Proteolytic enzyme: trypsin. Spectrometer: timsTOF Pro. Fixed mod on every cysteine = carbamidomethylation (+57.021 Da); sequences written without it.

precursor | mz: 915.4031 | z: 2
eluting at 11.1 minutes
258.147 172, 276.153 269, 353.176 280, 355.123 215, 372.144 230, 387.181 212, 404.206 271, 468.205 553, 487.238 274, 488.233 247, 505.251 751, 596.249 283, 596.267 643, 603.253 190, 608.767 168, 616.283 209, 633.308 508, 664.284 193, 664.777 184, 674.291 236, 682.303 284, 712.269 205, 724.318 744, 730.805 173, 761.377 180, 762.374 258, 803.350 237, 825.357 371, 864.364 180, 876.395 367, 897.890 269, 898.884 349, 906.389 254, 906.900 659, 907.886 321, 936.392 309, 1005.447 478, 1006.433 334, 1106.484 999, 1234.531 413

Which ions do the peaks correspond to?
258.15  y2-H2O+
276.15  y2+
353.18  b3+
387.18  y3-NH3+
404.21  y3+
468.21  b4+
487.24  y4-H2O+
488.23  y4-NH3+
505.25  y4+
596.27  b5+
608.77  y10-H2O++
616.28  y5-NH3+
633.31  y5+
724.32  b6+
730.81  y12-NH3++
761.38  y6+
803.35  y13++
825.36  b7+
876.40  y7+
906.39  prec-H2O++
906.90  prec-NH3++
936.39  b8-H2O+
1005.45  y8+
1106.48  y9+
1234.53  y10+

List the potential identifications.
[Gln->pyro-Glu]-QIQDQQTEDQQTQEK 99%

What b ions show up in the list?
b3, b4, b5, b6 and b7.

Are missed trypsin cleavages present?
No missed sites.

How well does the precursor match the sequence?
The computed m/z is 915.4110; the error is therefore -8.7 ppm.

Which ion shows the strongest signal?
The annotation at m/z 1106.484 is y9+, which stands for the last 9 residues (TEDQQTQEK), charge 1+.